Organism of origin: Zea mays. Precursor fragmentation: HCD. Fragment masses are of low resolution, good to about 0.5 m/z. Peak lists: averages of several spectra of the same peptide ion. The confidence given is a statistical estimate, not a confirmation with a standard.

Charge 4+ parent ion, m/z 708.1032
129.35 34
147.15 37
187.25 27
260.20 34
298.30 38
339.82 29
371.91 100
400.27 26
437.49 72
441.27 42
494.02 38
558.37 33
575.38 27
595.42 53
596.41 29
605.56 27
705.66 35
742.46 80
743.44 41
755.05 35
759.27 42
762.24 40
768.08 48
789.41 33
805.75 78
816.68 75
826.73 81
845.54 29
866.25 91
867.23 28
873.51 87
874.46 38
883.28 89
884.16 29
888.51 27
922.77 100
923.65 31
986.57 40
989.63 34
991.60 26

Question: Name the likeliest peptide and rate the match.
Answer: GRLNPGM[Oxidation]MLLVDFENHTVVDDEALK
Conf.: 90%
Also possible: GRLNPGMM[Oxidation]LLVDFENHTVVDDEALK (confidence 10%)
Positional isomers that this scan does not fully resolve.

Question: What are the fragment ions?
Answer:
147.15,y1
260.20,y2
575.38,y5
789.41,y7
888.51,y8
989.63,y9
759.27,y13++
816.68,y14++
866.25,y15++
922.77,y16++
441.27,b4
595.42,b6
298.30,b6++
742.46,b7
371.91,b7++
873.51,b8
437.49,b8++
986.57,b9
494.02,b9++
845.54,a8
743.44,b7 13C
874.46,b8 13C

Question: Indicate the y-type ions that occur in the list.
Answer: y1, y2, y5, y7, y8, y9, y13, y14, y15 and y16.

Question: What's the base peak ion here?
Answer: m/z: 371.91 | Ion: b7++ | Description: the first 7 residues (GRLNPGM), charge 2+

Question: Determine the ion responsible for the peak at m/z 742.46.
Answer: For m/z 742.46, the assignment is b7: the first 7 residues (GRLNPGM), charge 1+.

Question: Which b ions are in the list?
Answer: b4, b6, b7, b8 and b9.